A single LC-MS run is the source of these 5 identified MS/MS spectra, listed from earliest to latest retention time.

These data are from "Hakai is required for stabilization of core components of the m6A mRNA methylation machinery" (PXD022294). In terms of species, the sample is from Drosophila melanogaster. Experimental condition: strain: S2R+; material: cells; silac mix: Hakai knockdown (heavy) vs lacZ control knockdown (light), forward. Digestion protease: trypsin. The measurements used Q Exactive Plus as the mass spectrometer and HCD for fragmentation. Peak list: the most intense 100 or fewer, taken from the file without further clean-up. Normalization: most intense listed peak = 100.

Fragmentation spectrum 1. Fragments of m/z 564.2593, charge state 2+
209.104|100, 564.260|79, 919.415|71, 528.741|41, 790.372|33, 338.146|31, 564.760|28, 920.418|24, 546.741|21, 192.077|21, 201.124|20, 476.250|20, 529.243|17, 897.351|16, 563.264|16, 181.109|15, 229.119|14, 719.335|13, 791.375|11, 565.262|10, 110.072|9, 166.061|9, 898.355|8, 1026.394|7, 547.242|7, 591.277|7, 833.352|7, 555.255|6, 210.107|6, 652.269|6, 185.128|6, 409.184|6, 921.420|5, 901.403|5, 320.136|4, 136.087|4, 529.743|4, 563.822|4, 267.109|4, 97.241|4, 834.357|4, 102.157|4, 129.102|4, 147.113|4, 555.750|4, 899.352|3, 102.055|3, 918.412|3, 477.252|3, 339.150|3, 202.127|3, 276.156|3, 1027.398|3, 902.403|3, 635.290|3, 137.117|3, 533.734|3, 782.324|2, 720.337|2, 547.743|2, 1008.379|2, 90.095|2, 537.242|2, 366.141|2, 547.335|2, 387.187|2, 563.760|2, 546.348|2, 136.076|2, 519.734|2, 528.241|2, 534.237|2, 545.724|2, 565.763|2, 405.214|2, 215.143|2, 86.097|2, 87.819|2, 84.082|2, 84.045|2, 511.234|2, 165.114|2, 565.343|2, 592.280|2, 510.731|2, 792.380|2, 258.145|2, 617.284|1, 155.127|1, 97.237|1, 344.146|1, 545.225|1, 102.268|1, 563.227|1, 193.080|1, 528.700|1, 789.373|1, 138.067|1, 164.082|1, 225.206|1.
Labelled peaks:
185.128	y1
405.214	y3
476.250	y4
591.277	y5
719.335	y6
790.372	y7
919.415	y8
528.741	y9^2
209.104	b2
338.146	b3
409.184	b4
537.242	b5
652.269	b6
901.403	y8-H2O
519.734	y9-H2O^2
320.136	b3-H2O
181.109	a2
555.255	parent-H2O^2
564.260	parent^2
267.109	internal-HE
84.045	imm. E-H2O
102.055	imm. E
110.072	imm. H
136.076	imm. Y
210.107	b2 isotope
339.150	b3 isotope
477.252	y4 isotope
529.243	y9^2 isotope
529.743	y9^2 2nd isotope
564.760	parent^2 isotope
565.262	parent^2 2nd isotope
565.763	parent^2 3rd isotope
592.280	y5 isotope
720.337	y6 isotope
791.375	y7 isotope
792.380	y7 2nd isotope
902.403	y8-H2O isotope
920.418	y8 isotope
921.420	y8 2nd isotope
Candidates, best first:
1) AHEAQDAGYR[Label:13C(6)15N(4)]	confident

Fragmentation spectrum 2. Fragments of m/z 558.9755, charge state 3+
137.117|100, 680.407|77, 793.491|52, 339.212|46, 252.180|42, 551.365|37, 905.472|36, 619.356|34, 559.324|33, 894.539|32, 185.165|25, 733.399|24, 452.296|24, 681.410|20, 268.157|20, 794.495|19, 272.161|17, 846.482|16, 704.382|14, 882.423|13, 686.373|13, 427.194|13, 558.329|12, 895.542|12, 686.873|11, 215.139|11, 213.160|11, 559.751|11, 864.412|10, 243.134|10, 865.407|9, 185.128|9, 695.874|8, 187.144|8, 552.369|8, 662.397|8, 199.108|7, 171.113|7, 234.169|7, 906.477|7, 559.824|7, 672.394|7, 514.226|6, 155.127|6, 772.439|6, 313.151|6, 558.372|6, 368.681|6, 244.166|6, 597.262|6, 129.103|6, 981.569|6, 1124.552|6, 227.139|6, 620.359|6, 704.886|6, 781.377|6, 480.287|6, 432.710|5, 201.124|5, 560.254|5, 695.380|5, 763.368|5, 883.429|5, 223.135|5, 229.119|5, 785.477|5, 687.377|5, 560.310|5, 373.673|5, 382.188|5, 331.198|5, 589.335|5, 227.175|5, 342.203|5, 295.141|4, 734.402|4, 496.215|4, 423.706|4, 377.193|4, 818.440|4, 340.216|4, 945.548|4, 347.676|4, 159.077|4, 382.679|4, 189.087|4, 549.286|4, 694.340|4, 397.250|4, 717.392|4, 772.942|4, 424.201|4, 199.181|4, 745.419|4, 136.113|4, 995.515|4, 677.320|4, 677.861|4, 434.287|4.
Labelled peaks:
155.127	y1
252.180	y2
339.212	y3
452.296	y4
551.365	y5
680.407	y6
793.491	y7
397.250	y7^2
894.539	y8
981.569	y9
704.382	y13^2
772.439	y14^2
268.157	b2
694.340	b6
347.676	b6^2
781.377	b7
882.423	b8
995.515	b9
1124.552	b10
137.117	y1-H2O
234.169	y2-H2O
434.287	y4-H2O
662.397	y6-H2O
695.380	y13-H2O^2
695.874	y13-NH3^2
677.320	b6-NH3
763.368	b7-H2O
382.188	b7-H2O^2
382.679	b7-NH3^2
864.412	b8-H2O
432.710	b8-H2O^2
171.113	internal-PT-CO
185.165	internal-VI-CO
187.144	internal-TL-CO
189.087	internal-ST
199.108	internal-PT
201.124	internal-IS
213.160	internal-VI
215.139	internal-TL
229.119	internal-EV
243.134	internal-LE
295.141	internal-PTN-H2O
313.151	internal-PTN
342.203	internal-LEV
427.194	internal-PTNN
514.226	internal-PTNNS
340.216	y3 isotope
552.369	y5 isotope
681.410	y6 isotope
704.886	y13^2 isotope
772.942	y14^2 isotope
794.495	y7 isotope
883.429	b8 isotope
895.542	y8 isotope
Candidates, best first:
1) MK[Label:13C(6)15N(2)]PTNNSTLEVISPK[Label:13C(6)15N(2)]	confident

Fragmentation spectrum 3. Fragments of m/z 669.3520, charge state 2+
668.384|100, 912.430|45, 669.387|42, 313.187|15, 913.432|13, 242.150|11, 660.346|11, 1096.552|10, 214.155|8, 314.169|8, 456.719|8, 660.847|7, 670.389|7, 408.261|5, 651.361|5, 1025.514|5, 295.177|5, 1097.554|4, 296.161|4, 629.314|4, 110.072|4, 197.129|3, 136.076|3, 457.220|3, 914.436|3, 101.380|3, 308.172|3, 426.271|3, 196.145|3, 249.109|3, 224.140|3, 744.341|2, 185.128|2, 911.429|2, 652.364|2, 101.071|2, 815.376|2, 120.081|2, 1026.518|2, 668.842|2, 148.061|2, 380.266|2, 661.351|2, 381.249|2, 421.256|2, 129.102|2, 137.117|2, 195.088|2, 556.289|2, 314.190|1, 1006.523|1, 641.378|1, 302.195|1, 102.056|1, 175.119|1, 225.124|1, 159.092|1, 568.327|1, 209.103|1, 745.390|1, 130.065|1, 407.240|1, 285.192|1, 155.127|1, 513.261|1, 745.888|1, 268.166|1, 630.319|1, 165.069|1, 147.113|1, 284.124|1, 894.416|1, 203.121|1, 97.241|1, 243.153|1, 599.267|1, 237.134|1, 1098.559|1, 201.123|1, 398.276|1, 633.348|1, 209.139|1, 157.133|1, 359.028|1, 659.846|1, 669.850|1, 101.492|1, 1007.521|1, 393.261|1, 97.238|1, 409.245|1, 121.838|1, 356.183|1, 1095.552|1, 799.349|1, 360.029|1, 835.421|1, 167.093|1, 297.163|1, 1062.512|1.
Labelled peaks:
185.128	y1
314.169	y2
629.314	y5
744.341	y6
815.376	y7
912.430	y8
456.719	y8^2
1025.514	y9
513.261	y9^2
1096.552	y10
242.150	b2
313.187	b3
426.271	b4
894.416	y8-H2O
224.140	b2-H2O
225.124	b2-NH3
295.177	b3-H2O
296.161	b3-NH3
408.261	b4-H2O
409.245	b4-NH3
1006.523	b10-H2O
101.071	a1
214.155	a2
285.192	a3
398.276	a4
660.346	parent-H2O^2
201.123	internal-SI
284.124	internal-PAD
599.267	internal-PADSID
102.056	imm. E
243.153	b2 isotope
297.163	b3-NH3 isotope
314.190	b3 isotope
457.220	y8^2 isotope
630.319	y5 isotope
660.847	parent-H2O^2 isotope
661.351	parent-H2O^2 2nd isotope
913.432	y8 isotope
914.436	y8 2nd isotope
1007.521	b10-H2O isotope
1026.518	y9 isotope
1097.554	y10 isotope
1098.559	y10 2nd isotope
Candidates, best first:
1) QLALPADSIDER[Label:13C(6)15N(4)]	confident

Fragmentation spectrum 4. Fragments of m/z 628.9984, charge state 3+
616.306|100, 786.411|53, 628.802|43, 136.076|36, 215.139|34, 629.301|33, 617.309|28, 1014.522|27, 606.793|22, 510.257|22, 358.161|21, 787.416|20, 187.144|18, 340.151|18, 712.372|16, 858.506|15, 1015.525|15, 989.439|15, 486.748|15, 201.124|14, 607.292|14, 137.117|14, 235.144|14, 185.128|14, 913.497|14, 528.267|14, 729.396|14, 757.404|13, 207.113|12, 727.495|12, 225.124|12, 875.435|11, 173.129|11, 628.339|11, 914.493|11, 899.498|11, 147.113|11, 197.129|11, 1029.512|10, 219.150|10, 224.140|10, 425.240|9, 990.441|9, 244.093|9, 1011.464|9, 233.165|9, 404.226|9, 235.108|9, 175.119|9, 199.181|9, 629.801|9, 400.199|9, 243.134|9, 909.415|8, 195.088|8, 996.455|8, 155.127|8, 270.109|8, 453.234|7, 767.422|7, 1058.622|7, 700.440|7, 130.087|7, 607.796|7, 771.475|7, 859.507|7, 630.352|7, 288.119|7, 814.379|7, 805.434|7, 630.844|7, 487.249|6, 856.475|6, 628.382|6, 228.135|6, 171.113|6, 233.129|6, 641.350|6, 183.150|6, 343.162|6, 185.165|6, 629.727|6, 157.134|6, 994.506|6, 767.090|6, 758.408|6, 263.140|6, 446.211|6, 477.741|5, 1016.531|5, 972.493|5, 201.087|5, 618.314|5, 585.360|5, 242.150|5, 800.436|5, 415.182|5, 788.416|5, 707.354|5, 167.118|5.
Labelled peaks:
155.127	y1
712.372	y6
875.435	y7
972.493	y8
486.748	y8^2
1029.512	y9
263.140	b2
400.199	b3
757.404	b6
856.475	b7
913.497	b8
137.117	y1-H2O
477.741	y8-H2O^2
235.144	a2
136.076	imm. Y
487.249	y8^2 isotope
758.408	b6 isotope
914.493	b8 isotope
Candidates, best first:
1) VYHPFIVGPYSENLNK[Label:13C(6)15N(2)]	confident

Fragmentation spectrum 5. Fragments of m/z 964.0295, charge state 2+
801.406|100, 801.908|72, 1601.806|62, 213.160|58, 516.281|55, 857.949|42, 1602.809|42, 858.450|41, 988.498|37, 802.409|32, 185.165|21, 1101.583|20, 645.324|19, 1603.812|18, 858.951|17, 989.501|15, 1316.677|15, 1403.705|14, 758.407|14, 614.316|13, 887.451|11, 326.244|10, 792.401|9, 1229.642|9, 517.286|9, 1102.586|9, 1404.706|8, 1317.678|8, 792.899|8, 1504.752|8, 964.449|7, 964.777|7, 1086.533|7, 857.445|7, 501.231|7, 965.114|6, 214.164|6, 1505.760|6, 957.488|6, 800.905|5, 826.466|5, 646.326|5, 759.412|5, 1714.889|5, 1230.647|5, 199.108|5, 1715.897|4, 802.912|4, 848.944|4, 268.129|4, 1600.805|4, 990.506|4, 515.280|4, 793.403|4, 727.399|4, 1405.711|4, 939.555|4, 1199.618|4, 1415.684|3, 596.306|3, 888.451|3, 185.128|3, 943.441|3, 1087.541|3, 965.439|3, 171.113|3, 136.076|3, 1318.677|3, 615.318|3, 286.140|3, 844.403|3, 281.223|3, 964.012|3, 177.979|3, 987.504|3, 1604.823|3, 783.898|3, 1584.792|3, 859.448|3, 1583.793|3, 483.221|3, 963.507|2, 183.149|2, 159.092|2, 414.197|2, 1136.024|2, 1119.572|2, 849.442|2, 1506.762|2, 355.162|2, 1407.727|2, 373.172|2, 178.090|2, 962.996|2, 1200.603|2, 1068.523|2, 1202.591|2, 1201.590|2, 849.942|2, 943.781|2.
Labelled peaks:
185.128	y1
516.281	y4
645.324	y5
758.407	y6
887.451	y7
988.498	y8
1101.583	y9
1229.642	y10
1316.677	y11
1403.705	y12
1504.752	y13
1601.806	y14
801.406	y14^2
1714.889	y15
857.949	y15^2
213.160	b2
326.244	b3
826.466	b8
939.555	b9
1583.793	y14-H2O
792.401	y14-H2O^2
848.944	y15-H2O^2
185.165	a2
171.113	internal-PT-CO
199.108	internal-PT
268.129	internal-PTS-H2O
286.140	internal-PTS
373.172	internal-PTSS
501.231	internal-PTSSQ
614.316	internal-PTSSQI
214.164	b2 isotope
517.286	y4 isotope
615.318	internal-PTSSQI isotope
646.326	y5 isotope
759.412	y6 isotope
792.899	y14-H2O^2 isotope
793.403	y14-H2O^2 2nd isotope
801.908	y14^2 isotope
802.409	y14^2 2nd isotope
802.912	y14^2 3rd isotope
849.442	y15-H2O^2 isotope
849.942	y15-H2O^2 2nd isotope
858.450	y15^2 isotope
858.951	y15^2 2nd isotope
859.448	y15^2 3rd isotope
888.451	y7 isotope
989.501	y8 isotope
990.506	y8 2nd isotope
1102.586	y9 isotope
1230.647	y10 isotope
1317.678	y11 isotope
1318.677	y11 2nd isotope
1404.706	y12 isotope
1405.711	y12 2nd isotope
1505.760	y13 isotope
1506.762	y13 2nd isotope
1584.792	y14-H2O isotope
1602.809	y14 isotope
1603.812	y14 2nd isotope
1604.823	y14 3rd isotope
1715.897	y15 isotope
Candidates, best first:
1) LVLPTSSQITELEPSFR[Label:13C(6)15N(4)]	confident